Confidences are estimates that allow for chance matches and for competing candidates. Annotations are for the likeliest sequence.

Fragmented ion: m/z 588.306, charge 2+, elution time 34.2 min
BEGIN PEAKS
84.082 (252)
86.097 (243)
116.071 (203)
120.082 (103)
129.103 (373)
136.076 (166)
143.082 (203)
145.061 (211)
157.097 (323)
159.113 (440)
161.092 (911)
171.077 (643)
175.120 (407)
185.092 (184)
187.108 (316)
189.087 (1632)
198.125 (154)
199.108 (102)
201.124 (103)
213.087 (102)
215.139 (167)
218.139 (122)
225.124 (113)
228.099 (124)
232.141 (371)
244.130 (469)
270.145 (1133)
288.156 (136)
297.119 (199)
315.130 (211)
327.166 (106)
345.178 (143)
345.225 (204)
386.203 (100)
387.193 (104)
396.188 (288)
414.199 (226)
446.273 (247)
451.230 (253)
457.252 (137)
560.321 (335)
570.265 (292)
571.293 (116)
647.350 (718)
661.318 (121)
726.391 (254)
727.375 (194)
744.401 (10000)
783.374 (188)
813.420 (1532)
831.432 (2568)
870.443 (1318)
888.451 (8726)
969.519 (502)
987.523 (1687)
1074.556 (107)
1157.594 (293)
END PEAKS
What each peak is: y1+ +R (175.120) | y2+ +G (232.141) | y3+ +I (345.225) | y4+ +T (446.273) | y5+ +N (560.321) | y6+ +S (647.350) | y7+ +P (744.401) | y8+ +S (831.432) | y9+ +G (888.451) | y10+ +V (987.523) | y11+ +S (1074.556) | b2+ +TS (189.087) | b3+ +V (288.156) | b4+ +G (345.178) | y7-H2O+ (726.391) | y7-NH3+ (727.375) | y8-H2O+ (813.420) | y9-H2O+ (870.443) | y10-H2O+ (969.519) | b2-H2O+ (171.077) | b3-H2O+ (270.145) | b4-H2O+ (327.166) | b5-H2O+ (414.199) | a2+ (161.092) | int(VG-CO) (129.103) | int(GS) (145.061) | int(VG) (157.097) | int(SV-CO) (159.113) | int(SP) (185.092) | int(SV) (187.108) | int(TI) (215.139) | int(SVG) (244.130) | int(NTIG) (386.203) | imm(L/I) (86.097)
First choice: TSVGSPSNTIGR
Certainty: high, 99%
Close rivals: nothing close
Modified residues: none
Elemental formula: C47H82N16O19
Matched intensity: 90%
Precursor neutral mass: 1174.597 Da

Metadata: The sample under study is from Homo sapiens. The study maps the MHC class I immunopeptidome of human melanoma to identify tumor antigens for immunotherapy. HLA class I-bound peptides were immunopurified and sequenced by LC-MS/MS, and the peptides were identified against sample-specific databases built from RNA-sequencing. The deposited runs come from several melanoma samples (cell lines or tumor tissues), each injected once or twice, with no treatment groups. Take into account that no protease digestion was applied to these peptides. The mass spectrometer was orbitrap.